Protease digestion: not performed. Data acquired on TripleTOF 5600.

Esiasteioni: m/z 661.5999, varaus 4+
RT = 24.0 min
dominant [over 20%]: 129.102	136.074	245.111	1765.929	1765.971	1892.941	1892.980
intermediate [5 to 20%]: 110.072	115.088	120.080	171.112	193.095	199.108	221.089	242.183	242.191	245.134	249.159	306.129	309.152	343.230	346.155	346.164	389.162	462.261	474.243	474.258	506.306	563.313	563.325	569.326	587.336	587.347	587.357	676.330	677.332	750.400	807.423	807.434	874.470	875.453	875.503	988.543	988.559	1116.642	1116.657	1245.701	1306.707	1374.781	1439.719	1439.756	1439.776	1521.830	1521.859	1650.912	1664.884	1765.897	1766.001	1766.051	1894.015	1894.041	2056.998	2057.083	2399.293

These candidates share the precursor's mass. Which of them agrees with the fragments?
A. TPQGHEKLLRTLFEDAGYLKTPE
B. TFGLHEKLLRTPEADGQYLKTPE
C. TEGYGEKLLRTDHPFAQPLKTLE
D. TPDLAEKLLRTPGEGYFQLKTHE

A, that is, TPQGHEKLLRTLFEDAGYLKTPE. The counts of b and y ions that match are 14 for A, 9 for B, 1 for C and 3 for D.

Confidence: confident
Annotated peaks:
245.111 → y2
136.074 → imm. Y
1765.929 → b15
587.336 → y5
474.258 → y4
120.080 → imm. F
1894.015 → b17
242.191 → KL internal
193.095 → GY-CO internal
110.072 → imm. H
2399.293 → b21
2057.083 → b18
171.112 → a2
346.164 → y3
1650.912 → b14
343.230 → LKT internal
677.332 → PQGHEK internal
309.152 → b3-H2O
807.423 → y7
750.400 → y6
1374.781 → b12
1521.859 → b13
506.306 → YLKT internal
199.108 → b2
221.089 → GY internal
874.470 → b8-NH3
988.543 → y17-H2O^2+
569.326 → y5-H2O